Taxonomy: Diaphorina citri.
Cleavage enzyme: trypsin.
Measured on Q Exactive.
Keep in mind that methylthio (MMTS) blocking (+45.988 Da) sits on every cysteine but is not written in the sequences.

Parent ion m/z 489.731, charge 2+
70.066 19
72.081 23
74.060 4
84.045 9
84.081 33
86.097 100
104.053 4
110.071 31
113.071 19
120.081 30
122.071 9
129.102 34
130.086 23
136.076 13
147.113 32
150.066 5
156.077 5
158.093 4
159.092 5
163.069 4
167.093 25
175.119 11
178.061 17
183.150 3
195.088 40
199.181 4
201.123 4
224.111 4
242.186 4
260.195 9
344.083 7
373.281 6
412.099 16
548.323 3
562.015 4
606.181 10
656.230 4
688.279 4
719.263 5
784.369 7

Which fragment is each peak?
imm(K-NH3) at 84.081 | imm(L/I) at 86.097 | imm(H) at 110.071 | imm(F) at 120.081 | y1-H2O at 129.102 | y1-NH3 at 130.086 | y1 at 147.113 | a2 at 167.093 | b2 at 195.088 | y2-H2O at 242.186 | y2 at 260.195 | b3 at 344.083 | y3 at 373.281 | int(CFD) at 412.099 | b5 at 606.181 | b6 at 719.263 | y6 at 784.369

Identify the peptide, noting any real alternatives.
GHCFDLLK - 0.99

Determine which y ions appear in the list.
y1, y2, y3 and y6.

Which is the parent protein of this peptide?
Malic enzyme (LOC103519081, A0A3Q0JD10), residues 128 to 135.

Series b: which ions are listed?
b2, b3, b5 and b6.